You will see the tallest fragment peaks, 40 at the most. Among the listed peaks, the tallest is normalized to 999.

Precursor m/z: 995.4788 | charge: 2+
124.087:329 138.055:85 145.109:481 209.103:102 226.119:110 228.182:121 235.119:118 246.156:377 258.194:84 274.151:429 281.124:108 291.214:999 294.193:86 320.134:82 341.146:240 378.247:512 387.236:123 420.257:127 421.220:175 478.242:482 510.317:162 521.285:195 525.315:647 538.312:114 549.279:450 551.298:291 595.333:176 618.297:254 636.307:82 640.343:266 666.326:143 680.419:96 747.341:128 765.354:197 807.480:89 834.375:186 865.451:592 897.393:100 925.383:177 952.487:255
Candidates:
  (+144.10)-EFGASEC(+57.02)ISPQDFSK(+144.10) (0.99)
Modifications: an iTRAQ 4-plex tag on the N-terminus, carbamidomethylation on C7 and an iTRAQ 4-plex tag on K15; Monoisotopic mass: 1988.9393 Da; Error: +1.9 ppm; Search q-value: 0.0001; Protein match: Alcohol dehydrogenase class-3 (Adh5, P28474); Protein's organism: Mus musculus; Observed mass: 1988.943 Da
Fragment matches: y1 = 291.214, y2 = 378.247, y3 = 525.315, y4 = 640.343, y6 = 865.451, y7 = 952.487, b1 = 274.151, b2 = 421.220, b3 = 478.242, b4 = 549.279, b5 = 636.307, b6 = 765.354, b7 = 925.383, b5-H2O = 618.297, b6-H2O = 747.341, a1 = 246.156, a4 = 521.285, a7 = 897.393, int(PQ) = 226.119, int(PQD) = 341.146, intact tag = 145.109

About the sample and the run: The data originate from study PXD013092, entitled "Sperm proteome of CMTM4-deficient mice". Material from Mus musculus was analysed. Experimental condition: material: sperm; itraq mix: Cmtm4 knockout and wild type. Protease for the digest: trypsin. Which instrument? Q Exactive.